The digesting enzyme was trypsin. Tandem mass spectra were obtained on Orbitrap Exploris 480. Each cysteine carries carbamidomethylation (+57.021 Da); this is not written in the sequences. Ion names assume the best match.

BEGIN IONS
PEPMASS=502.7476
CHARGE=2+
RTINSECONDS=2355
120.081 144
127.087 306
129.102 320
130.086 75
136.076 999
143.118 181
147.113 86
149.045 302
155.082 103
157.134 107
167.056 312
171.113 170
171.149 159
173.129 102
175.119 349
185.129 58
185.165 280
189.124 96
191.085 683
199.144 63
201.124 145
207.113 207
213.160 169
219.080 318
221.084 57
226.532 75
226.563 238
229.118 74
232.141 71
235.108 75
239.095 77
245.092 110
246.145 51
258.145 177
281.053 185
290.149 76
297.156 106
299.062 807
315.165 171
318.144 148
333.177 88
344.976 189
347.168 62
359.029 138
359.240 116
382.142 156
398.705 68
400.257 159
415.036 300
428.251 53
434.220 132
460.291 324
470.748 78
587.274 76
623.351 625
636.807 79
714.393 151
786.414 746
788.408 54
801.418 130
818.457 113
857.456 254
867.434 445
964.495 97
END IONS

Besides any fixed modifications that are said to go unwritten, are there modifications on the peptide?
Yes; oxidation on M1.

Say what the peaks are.
175.12: y1, 359.24: y3, 460.29: y4, 623.35: y5, 786.41: y6, 857.46: y7, 219.08: b2, 382.14: b3, 155.08: b2-64, 318.14: b3-64, 191.09: a2, 470.75: p-64^2, 136.08: Y immonium

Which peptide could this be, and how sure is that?
M[+15.9949]AYYTALR 99%

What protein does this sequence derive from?
Peptidase S8 (CBS1_04240, A0ABX5QRB4), residues 542 to 549.

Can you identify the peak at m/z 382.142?
The peak at m/z 382.142 belongs to b3, i.e. the first 3 residues (MAY), charge 1+.